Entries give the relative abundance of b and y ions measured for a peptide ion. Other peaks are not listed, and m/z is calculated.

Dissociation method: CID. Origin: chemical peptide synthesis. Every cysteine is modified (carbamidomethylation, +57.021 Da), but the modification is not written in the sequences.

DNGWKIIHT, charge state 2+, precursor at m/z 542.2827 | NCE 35
	(230.077,11) [b2]
	(242.150,1) [y4++]
	(257.124,19) [y2]
	(287.099,8) [b3]
	(301.140,1) [b5++]
	(306.197,1) [y5++]
	(370.208,7) [y3]
	(399.237,3) [y6++]
	(414.224,1) [b7++]
	(473.178,14) [b4]
	(482.754,100) [b8++]
	(483.293,66) [y4]
	(484.769,65) [y8++]
	(601.273,3) [b5]
	(611.388,26) [y5]
	(714.357,13) [b6]
	(797.467,8) [y6]
	(827.441,64) [b7]
	(854.488,16) [y7]
	(964.500,6) [b8]
	(968.531,1) [y8]

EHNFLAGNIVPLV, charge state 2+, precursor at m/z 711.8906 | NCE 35
	(231.170,1) [y2]
	(267.109,1) [b2]
	(328.223,45) [y3]
	(381.152,1) [b3]
	(385.185,1) [b7++]
	(427.292,6) [y4]
	(442.206,1) [b8++]
	(498.749,1) [b9++]
	(528.220,1) [b4]
	(540.376,1) [y5]
	(548.283,2) [b10++]
	(596.809,5) [b11++]
	(641.304,3) [b5]
	(647.369,1) [y12++]
	(653.351,11) [b12++]
	(769.363,1) [b7]
	(782.477,2) [y8]
	(883.406,2) [b8]
	(895.561,1) [y9]
	(996.490,10) [b9]
	(1042.630,1) [y10]
	(1095.558,100) [b10]
	(1156.672,1) [y11]
	(1192.611,1) [b11]
	(1305.695,1) [b12]

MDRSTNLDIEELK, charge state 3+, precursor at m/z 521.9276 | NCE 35
	(147.113,1) [y1]
	(195.123,1) [y3++]
	(202.092,1) [b3++]
	(245.608,1) [b4++]
	(247.075,4) [b2]
	(260.197,21) [y2]
	(296.131,2) [b5++]
	(316.187,11) [y5++]
	(353.153,14) [b6++]
	(373.700,13) [y6++]
	(389.239,8) [y3]
	(403.176,5) [b3]
	(409.695,26) [b7++]
	(430.242,22) [y7++]
	(467.208,69) [b8++]
	(487.264,10) [y8++]
	(490.208,9) [b4]
	(518.282,1) [y4]
	(581.304,1) [y10++]
	(588.272,6) [b10++]
	(591.255,9) [b5]
	(631.366,66) [y5]
	(652.793,13) [b11++]
	(659.354,9) [y11++]
	(705.298,28) [b6]
	(709.335,5) [b12++]
	(716.868,28) [y12++]
	(746.393,100) [y6]
	(818.383,8) [b7]
	(859.477,13) [y7]
	(933.409,11) [b8]
	(973.520,1) [y8]
	(1046.494,1) [b9]

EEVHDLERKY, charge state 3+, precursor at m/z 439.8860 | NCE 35
	(182.081,7) [y1]
	(233.642,24) [y3++]
	(248.114,1) [b4++]
	(259.092,3) [b2]
	(298.164,1) [y4++]
	(305.627,1) [b5++]
	(310.176,1) [y2]
	(354.706,100) [y5++]
	(358.161,3) [b3]
	(362.169,1) [b6++]
	(412.219,19) [y6++]
	(426.690,1) [b7++]
	(466.277,2) [y3]
	(480.749,36) [y7++]
	(495.220,2) [b4]
	(504.741,2) [b8++]
	(530.283,36) [y8++]
	(568.788,39) [b9++]
	(595.320,3) [y4]
	(610.247,6) [b5]
	(708.404,1) [y5]
	(823.431,1) [y6]
	(852.373,1) [b7]

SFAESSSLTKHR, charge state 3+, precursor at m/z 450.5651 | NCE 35
	(175.119,1) [y1]
	(235.108,10) [b2]
	(271.164,1) [y4++]
	(306.145,2) [b3]
	(312.178,1) [y2]
	(327.706,1) [y5++]
	(371.222,1) [y6++]
	(414.738,1) [y7++]
	(435.187,1) [b4]
	(440.273,1) [y3]
	(458.254,4) [y8++]
	(522.219,1) [b5]
	(522.775,12) [y9++]
	(541.320,1) [y4]
	(558.294,100) [y10++]
	(588.288,1) [b11++]
	(609.251,1) [b6]
	(631.828,1) [y11++]
	(654.405,1) [y5]
	(696.284,1) [b7]
	(741.437,1) [y6]
	(809.368,1) [b8]
	(828.469,1) [y7]
	(910.415,1) [b9]
	(1038.510,1) [b10]

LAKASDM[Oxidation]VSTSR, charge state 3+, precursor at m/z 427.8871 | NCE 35
	(157.115,5) [b3++]
	(175.119,1) [y1]
	(182.103,1) [y3++]
	(185.128,7) [b2]
	(225.619,4) [y4++]
	(236.150,1) [b5++]
	(262.151,5) [y2]
	(275.153,6) [y5++]
	(293.663,1) [b6++]
	(313.223,5) [b3]
	(348.671,6) [y6++]
	(363.199,24) [y3]
	(367.181,41) [b7++]
	(384.261,7) [b4]
	(406.184,1) [y7++]
	(416.715,56) [b8++]
	(450.231,100) [y4]
	(460.231,20) [b9++]
	(471.293,1) [b5]
	(485.219,3) [y9++]
	(510.755,1) [b10++]
	(549.266,86) [y10++]
	(549.299,86) [y5]
	(584.785,32) [y11++]
	(586.320,4) [b6]
	(696.334,1) [y6]
	(733.355,25) [b7]
	(811.361,1) [y7]
	(832.423,5) [b8]
	(898.393,1) [y8]
	(919.455,1) [b9]

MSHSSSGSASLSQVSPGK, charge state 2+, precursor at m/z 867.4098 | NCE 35
	(301.187,20) [y3]
	(356.139,7) [b3]
	(388.219,27) [y4]
	(443.171,7) [b4]
	(451.751,1) [y9++]
	(460.182,1) [b10++]
	(487.269,6) [y10++]
	(487.287,6) [y5]
	(516.724,1) [b11++]
	(530.203,4) [b5]
	(559.296,1) [y12++]
	(615.346,7) [y6]
	(617.235,6) [b6]
	(624.270,1) [b13++]
	(646.328,1) [y14++]
	(673.804,1) [b14++]
	(674.256,7) [b7]
	(689.844,1) [y15++]
	(702.378,28) [y7]
	(717.320,2) [b15++]
	(758.374,100) [y16++]
	(761.288,11) [b8]
	(765.846,1) [b16++]
	(794.357,4) [b17++]
	(801.890,10) [y17++]
	(815.462,10) [y8]
	(832.325,18) [b9]
	(902.494,26) [y9]
	(919.357,8) [b10]
	(973.531,18) [y10]
	(1032.442,18) [b11]
	(1060.563,13) [y11]
	(1117.585,28) [y12]
	(1119.474,7) [b12]
	(1204.617,28) [y13]
	(1247.532,13) [b13]
	(1291.649,35) [y14]
	(1346.600,60) [b14]
	(1378.681,40) [y15]
	(1433.633,53) [b15]
	(1515.740,1) [y16]
	(1530.685,1) [b16]
	(1587.707,1) [b17]
	(1602.772,1) [y17]

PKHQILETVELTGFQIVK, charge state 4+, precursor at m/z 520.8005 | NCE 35
	(147.113,1) [y1]
	(180.136,1) [y3++]
	(182.111,1) [b3++]
	(202.124,1) [b5+++]
	(226.155,2) [b2]
	(244.166,1) [y4++]
	(246.140,5) [b4++]
	(246.181,5) [y2]
	(302.682,8) [b5++]
	(316.515,1) [b8+++]
	(317.700,3) [y5++]
	(346.211,7) [y6++]
	(349.538,1) [b9+++]
	(359.224,15) [b6++]
	(359.265,15) [y3]
	(363.214,2) [b3]
	(392.552,6) [b10+++]
	(396.734,14) [y7++]
	(423.745,4) [b7++]
	(430.247,14) [b11+++]
	(453.276,9) [y8++]
	(463.929,100) [b12+++]
	(474.269,12) [b8++]
	(482.937,5) [b13+++]
	(487.324,14) [y4]
	(491.272,4) [b4]
	(523.803,2) [b9++]
	(531.959,7) [b14+++]
	(567.332,2) [y10++]
	(574.646,7) [b15+++]
	(588.325,60) [b10++]
	(604.357,6) [b5]
	(617.856,5) [y11++]
	(619.016,4) [y16+++]
	(634.392,18) [y5]
	(644.867,78) [b11++]
	(645.363,78) [b17+++]
	(661.714,3) [y17+++]
	(682.377,3) [y12++]
	(691.414,48) [y6]
	(695.390,14) [b12++]
	(717.441,3) [b6]
	(723.901,11) [b13++]
	(738.919,1) [y13++]
	(792.461,17) [y7]
	(795.461,1) [y14++]
	(846.483,1) [b7]
	(859.490,1) [y15++]
	(861.465,9) [b15++]
	(905.545,1) [y8]
	(918.007,11) [b16++]
	(947.531,1) [b8]
	(1034.588,1) [y9]

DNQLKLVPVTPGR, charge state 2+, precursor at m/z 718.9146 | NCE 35
	(230.077,2) [b2]
	(232.140,1) [y2]
	(329.193,6) [y3]
	(358.136,14) [b3]
	(363.219,1) [y7++]
	(406.237,1) [b7++]
	(430.241,4) [y4]
	(471.220,15) [b4]
	(483.808,1) [y9++]
	(504.298,1) [b9++]
	(529.309,1) [y5]
	(540.350,2) [y10++]
	(599.315,3) [b5]
	(603.348,1) [b11++]
	(604.380,2) [y11++]
	(626.362,100) [y6]
	(661.401,31) [y12++]
	(712.399,4) [b6]
	(725.430,22) [y7]
	(811.467,29) [b7]
	(838.515,47) [y8]
	(908.520,1) [b8]
	(966.609,25) [y9]
	(1007.588,2) [b9]
	(1079.693,9) [y10]
	(1108.636,4) [b10]
	(1205.689,1) [b11]
	(1207.752,1) [y11]
	(1262.710,1) [b12]

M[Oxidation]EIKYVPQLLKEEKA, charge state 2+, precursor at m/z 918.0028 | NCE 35
	(277.085,2) [b2]
	(347.193,2) [y3]
	(390.169,15) [b3]
	(439.228,1) [b7++]
	(476.235,4) [y4]
	(503.257,1) [b8++]
	(518.264,3) [b4]
	(528.308,2) [y9++]
	(559.799,1) [b9++]
	(604.330,12) [y5]
	(616.341,1) [b10++]
	(659.374,1) [y11++]
	(680.389,2) [b11++]
	(681.328,12) [b5]
	(717.414,10) [y6]
	(723.422,6) [y12++]
	(744.910,14) [b12++]
	(779.964,71) [y13++]
	(780.396,71) [b6]
	(809.431,36) [b13++]
	(830.498,7) [y7]
	(844.485,3) [y14++]
	(873.479,100) [b14++]
	(877.449,10) [b7]

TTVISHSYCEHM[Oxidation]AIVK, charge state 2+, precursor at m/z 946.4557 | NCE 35
	(302.171,3) [b3]
	(359.265,3) [y3]
	(415.255,4) [b4]
	(430.302,5) [y4]
	(502.239,2) [y8++]
	(502.287,2) [b5]
	(525.240,1) [b9++]
	(577.338,10) [y5]
	(627.286,3) [y10++]
	(639.346,10) [b6]
	(658.290,7) [b11++]
	(695.816,18) [y11++]
	(714.397,20) [y6]
	(726.378,20) [b7]
	(731.808,17) [b12++]
	(739.332,34) [y12++]
	(767.327,74) [b13++]
	(795.874,32) [y13++]
	(823.869,91) [b14++]
	(843.439,9) [y7]
	(845.408,14) [y14++]
	(873.403,100) [b15++]
	(889.441,6) [b8]
	(895.932,4) [y15++]
	(1003.470,15) [y8]
	(1049.472,7) [b9]
	(1166.533,27) [y9]
	(1178.515,21) [b10]
	(1253.565,51) [y10]
	(1315.574,12) [b11]
	(1390.624,25) [y11]
	(1462.609,8) [b12]
	(1477.656,26) [y12]
	(1533.646,8) [b13]
	(1590.740,3) [y13]
	(1646.730,9) [b14]
	(1745.799,1) [b15]